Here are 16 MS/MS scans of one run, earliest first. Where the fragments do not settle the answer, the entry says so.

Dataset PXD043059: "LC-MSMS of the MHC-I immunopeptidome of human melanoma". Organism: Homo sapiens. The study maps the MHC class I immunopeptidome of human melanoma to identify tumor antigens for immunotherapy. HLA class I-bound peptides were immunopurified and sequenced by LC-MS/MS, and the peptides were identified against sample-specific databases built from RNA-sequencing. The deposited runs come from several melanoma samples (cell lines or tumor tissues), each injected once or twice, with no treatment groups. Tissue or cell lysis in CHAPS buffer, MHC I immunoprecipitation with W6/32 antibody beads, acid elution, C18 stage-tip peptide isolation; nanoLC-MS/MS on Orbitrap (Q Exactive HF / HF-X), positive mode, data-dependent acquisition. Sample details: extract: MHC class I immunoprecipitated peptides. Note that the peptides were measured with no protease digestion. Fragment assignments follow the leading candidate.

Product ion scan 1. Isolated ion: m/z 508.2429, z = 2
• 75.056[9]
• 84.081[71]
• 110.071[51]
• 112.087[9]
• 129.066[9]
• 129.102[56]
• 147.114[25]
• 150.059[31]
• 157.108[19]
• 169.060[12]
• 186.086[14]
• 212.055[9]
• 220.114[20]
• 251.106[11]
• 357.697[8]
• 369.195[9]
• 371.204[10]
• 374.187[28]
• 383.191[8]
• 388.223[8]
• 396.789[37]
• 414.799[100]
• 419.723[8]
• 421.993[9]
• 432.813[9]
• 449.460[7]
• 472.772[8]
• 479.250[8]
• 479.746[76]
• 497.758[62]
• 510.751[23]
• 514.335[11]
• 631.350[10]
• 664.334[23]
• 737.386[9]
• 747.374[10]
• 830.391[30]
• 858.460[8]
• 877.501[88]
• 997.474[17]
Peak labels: y1 +M (150.059), y2 +T (251.106), y7 (830.391), b2 +GQ (186.086), b4 +HR (479.250), b6 +AN (664.334), b7^2 +T (383.191), b2-NH3 (169.060), b7-H2O (747.374), b7-H2O^2 (374.187), Imm-H (110.071), Imm-R-NH3 (112.087)
First choice: GQHRANTTM
Match probability: 85%
Alternative assignments: other, probability 15%

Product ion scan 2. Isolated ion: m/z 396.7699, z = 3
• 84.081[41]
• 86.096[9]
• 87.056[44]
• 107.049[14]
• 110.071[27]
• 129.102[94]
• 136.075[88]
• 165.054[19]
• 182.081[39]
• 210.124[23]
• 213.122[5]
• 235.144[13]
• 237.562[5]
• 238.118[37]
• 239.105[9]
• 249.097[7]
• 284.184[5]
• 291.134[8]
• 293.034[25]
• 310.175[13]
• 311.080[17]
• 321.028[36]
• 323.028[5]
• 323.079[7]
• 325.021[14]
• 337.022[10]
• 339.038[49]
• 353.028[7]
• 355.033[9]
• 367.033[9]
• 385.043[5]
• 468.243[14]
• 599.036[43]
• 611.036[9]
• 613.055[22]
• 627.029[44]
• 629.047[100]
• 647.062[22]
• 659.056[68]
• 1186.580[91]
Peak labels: no ion series assigned
First choice: unknown

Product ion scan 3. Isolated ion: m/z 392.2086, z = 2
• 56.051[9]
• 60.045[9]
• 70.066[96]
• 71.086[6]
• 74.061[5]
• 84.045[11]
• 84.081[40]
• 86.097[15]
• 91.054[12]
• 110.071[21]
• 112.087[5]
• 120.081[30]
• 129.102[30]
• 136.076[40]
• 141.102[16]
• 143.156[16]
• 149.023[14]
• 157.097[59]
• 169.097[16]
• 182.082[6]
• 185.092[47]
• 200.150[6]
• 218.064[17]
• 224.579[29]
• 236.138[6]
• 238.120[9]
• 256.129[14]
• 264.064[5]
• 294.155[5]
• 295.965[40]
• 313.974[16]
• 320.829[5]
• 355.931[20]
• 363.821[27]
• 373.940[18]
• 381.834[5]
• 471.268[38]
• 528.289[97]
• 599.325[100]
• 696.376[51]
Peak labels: no ion series assigned
First choice: no peptide assigned

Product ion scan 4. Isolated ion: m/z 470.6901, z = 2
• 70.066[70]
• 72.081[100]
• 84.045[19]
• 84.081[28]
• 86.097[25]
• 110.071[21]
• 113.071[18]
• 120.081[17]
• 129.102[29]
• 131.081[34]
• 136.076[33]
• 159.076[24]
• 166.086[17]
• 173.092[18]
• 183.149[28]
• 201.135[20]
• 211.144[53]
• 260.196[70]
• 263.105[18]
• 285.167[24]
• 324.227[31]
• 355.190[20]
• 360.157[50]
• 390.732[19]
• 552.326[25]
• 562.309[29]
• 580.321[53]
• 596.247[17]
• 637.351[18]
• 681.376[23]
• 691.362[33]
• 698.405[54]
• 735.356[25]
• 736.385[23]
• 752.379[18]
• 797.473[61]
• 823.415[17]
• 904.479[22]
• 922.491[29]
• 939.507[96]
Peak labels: no ion series assigned
First choice: unassigned

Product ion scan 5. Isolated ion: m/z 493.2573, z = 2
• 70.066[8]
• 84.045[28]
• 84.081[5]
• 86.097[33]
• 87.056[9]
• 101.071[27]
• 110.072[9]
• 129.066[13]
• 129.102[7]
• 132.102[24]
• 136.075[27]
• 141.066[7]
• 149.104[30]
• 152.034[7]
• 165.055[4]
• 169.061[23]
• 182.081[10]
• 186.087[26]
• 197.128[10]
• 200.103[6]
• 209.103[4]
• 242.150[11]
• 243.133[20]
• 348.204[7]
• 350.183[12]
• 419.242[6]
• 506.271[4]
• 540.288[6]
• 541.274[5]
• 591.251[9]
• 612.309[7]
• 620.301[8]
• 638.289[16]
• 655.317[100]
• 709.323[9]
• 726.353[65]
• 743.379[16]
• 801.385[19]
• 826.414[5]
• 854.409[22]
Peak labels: y1 +L (132.102), b5 (540.288), b6 +D (655.317), b7 +A (726.353), b8 +Q (854.409), y2-H2O (242.150), y2-NH3 (243.133), b6-NH3 (638.289), b7-NH3 (709.323), a1 (87.056), a8 (826.414), AQ internal (200.103), PRATD internal (541.274), PRATDA internal (612.309), Imm-P (70.066), Imm-Q-NH3 (84.045), Imm-L/I (86.097), Imm-Q (101.071)
First choice: NPRATDAQL
Match probability: 90%
Alternative assignments: -

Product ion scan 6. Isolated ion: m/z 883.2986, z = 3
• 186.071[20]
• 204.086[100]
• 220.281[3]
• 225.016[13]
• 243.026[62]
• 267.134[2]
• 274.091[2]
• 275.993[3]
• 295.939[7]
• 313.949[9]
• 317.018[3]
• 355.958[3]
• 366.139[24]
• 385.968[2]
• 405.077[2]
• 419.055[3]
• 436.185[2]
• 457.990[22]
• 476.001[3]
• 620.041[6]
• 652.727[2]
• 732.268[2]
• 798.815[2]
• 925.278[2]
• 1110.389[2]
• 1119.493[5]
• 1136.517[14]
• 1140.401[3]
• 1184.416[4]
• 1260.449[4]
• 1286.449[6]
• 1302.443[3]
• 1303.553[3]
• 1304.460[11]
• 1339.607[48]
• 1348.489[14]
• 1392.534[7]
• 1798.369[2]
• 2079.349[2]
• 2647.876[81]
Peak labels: no ion series assigned
First choice: no peptide assigned

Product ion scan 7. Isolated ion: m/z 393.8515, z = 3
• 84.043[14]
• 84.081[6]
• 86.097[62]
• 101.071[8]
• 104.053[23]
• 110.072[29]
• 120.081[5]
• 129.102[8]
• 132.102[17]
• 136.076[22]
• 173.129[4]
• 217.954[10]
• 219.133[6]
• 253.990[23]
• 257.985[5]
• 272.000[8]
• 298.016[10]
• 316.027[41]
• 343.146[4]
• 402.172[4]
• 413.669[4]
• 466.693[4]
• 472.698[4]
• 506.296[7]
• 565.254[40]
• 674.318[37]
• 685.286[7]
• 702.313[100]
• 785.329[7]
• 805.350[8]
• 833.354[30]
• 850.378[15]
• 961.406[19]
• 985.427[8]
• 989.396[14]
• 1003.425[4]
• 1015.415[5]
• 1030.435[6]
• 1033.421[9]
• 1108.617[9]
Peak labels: y1 +L (132.102), y2 +S (219.133), b4 (565.254), b5 +H (702.313), b6 +M (833.354), b7 +Q (961.406), b5-NH3 (685.286), b5-NH3^2 (343.146), b7-NH3^2 (472.698), b8-H2O (1030.435), a5 (674.318), Imm-Q-NH3 (84.043), Imm-L/I (86.097), Imm-Q (101.071), Imm-M (104.053), Imm-H (110.072), Imm-Y (136.076)
First choice: RYMNHMQSL
Match probability: 99%
Alternative assignments: -

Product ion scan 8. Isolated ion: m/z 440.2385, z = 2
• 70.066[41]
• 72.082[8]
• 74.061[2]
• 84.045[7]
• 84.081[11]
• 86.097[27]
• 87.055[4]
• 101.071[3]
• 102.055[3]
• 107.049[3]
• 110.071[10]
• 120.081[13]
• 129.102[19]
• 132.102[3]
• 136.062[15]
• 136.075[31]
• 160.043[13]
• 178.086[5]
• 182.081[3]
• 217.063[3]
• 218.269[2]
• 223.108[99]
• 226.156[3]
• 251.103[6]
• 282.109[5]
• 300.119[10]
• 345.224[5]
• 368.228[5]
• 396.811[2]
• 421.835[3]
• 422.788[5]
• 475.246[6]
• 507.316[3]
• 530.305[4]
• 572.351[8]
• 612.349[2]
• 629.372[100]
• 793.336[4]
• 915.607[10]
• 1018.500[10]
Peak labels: y3 +RAV (345.224), y5 +NI (572.351), y6 +G (629.372), b2 +SY (251.103), y6-NH3 (612.349), a2 (223.108), Imm-V (72.082), Imm-L/I (86.097), Imm-N (87.055), Imm-Y (136.075)
First choice: SYGNIRAV
Match probability: 70%
Alternative assignments: other, probability 30%

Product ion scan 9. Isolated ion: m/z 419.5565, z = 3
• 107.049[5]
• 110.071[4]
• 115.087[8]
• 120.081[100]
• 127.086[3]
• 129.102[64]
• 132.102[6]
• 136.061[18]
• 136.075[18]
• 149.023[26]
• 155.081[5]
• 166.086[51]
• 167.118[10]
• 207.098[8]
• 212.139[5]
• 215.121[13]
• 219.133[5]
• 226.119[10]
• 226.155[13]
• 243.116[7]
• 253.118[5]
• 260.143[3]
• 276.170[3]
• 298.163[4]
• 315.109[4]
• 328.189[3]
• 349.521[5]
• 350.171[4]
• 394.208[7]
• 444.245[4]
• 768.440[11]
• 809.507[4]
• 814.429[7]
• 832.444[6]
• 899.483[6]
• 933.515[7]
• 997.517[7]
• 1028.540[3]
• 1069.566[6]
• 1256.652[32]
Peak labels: y1 +F (166.086), y2 +S (253.118), y3 +P (350.171), y8 (997.517), b2 +KM (260.143), y8-CH4SO (933.515), b2-NH3 (243.116), parent (1256.652), Imm-F (120.081)
First choice: KMPKFKM(+15.99)PSF
Match probability: 90%
Alternative assignments: -

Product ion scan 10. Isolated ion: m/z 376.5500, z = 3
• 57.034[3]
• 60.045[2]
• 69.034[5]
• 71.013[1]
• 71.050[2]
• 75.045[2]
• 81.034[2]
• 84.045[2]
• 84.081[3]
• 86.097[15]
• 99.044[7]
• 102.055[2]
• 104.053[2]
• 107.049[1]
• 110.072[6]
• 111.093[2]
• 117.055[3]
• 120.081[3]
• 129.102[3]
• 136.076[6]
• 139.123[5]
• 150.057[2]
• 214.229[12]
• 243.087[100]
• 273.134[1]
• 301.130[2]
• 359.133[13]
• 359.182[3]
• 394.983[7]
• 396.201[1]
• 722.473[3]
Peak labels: no ion series assigned
First choice: no reliable match

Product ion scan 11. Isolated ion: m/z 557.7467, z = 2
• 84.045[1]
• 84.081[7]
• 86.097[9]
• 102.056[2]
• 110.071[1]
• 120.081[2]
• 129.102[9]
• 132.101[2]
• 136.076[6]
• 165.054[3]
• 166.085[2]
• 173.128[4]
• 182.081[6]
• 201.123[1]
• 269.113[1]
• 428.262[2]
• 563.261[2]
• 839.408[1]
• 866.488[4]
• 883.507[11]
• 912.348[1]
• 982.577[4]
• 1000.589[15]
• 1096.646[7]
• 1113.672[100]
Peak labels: y1 +L (132.101), b4 (563.261), b7 +SM(+15.99)D (912.348), Imm-L/I (86.097), Imm-H (110.071), Imm-Y (136.076)
First choice: HYYVSM(+15.99)DAL
Match probability: 90%
Alternative assignments: -

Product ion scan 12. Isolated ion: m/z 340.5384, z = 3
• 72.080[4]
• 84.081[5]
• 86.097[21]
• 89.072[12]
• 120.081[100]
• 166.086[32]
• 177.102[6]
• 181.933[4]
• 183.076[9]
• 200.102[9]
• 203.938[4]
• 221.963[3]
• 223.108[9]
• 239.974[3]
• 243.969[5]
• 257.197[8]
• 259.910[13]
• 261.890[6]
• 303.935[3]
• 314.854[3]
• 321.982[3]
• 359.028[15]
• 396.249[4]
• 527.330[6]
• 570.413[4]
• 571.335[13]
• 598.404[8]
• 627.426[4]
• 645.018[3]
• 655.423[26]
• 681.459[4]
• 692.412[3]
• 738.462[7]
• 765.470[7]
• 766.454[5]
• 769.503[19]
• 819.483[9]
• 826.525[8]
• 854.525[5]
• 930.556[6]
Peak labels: y1 +F (166.086), y2 +G (223.108), y6 (692.412), b2 +AQ (200.102), b5 +KSR (571.335), b8 +LLG (854.525), y8-H2O (930.556), b2-NH3 (183.076), a8 (826.525), Imm-K-NH3 (84.081), Imm-L/I (86.097), Imm-F (120.081)
First choice: AQKSRLLGF
Match probability: 95%
Alternative assignments: -

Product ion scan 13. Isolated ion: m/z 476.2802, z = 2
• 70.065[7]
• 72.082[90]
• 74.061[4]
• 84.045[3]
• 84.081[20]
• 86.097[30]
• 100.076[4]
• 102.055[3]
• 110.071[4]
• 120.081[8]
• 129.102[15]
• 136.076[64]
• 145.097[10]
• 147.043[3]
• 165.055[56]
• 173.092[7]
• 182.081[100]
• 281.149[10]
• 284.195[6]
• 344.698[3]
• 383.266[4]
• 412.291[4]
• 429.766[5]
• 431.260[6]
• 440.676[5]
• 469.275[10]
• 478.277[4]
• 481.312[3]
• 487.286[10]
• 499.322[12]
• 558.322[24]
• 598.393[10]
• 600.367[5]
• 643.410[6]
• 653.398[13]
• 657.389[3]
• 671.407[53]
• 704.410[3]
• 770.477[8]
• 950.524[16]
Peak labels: y1 +Y (182.081), y2 +V (281.149), b2 +AT (173.092), b5 +SKV (487.286), b6 +A (558.322), b7 +L (671.407), b8 +V (770.477), b5-H2O (469.275), b7-H2O (653.398), a2 (145.097), a7 (643.410), VAL internal (284.195), VALV internal (383.266), KVAL internal (412.291), Imm-V (72.082), Imm-T (74.061), Imm-K-NH3 (84.081), Imm-L/I (86.097), Imm-Y (136.076)
First choice: ATSKVALVY
Match probability: 90%
Alternative assignments: -

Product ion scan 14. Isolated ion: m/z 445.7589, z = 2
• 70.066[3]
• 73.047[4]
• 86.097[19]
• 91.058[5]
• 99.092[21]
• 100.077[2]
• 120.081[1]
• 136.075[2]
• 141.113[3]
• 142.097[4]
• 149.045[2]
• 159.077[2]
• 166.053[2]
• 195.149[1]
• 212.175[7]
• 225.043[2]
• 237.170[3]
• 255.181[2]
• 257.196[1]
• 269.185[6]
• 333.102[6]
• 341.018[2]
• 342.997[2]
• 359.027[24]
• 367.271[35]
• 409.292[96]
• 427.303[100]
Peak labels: no ion series assigned
First choice: not identified

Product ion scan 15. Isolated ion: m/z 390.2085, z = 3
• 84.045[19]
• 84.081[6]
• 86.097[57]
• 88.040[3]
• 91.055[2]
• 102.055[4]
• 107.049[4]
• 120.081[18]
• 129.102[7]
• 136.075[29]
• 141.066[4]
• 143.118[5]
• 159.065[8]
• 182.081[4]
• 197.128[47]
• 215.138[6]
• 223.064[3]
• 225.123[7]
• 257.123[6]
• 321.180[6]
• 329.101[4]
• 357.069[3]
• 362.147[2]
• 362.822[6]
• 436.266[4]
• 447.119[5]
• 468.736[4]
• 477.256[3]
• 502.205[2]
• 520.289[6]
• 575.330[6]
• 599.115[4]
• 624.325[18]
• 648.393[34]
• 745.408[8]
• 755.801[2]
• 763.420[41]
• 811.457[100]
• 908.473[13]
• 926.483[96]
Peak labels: y1 +Y (182.081), y4^2 +FRR (321.180), y6 +GL (811.457), y7 +D (926.483), y8^2 +L (520.289), y3-NH3 (477.256), y4-NH3 (624.325), y7-H2O (908.473), b2-H2O (225.123), a1 (102.055), a2 (215.138), Imm-E-H2O (84.045), Imm-L/I (86.097), Imm-D (88.040), Imm-F (120.081), Imm-Y (136.075)
First choice: ELDGLFRRY
Match probability: 98%
Alternative assignments: -

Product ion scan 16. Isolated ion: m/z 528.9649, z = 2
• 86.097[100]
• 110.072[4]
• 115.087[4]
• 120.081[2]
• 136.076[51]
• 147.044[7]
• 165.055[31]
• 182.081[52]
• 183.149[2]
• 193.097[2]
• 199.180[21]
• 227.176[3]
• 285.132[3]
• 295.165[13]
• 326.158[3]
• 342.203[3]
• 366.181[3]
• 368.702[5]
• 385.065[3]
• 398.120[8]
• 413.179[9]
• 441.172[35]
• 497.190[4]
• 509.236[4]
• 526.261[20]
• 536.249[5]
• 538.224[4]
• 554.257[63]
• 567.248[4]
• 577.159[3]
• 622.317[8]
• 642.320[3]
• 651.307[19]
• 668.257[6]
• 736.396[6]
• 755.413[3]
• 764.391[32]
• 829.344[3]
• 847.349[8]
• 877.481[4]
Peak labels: no ion series assigned
First choice: no reliable match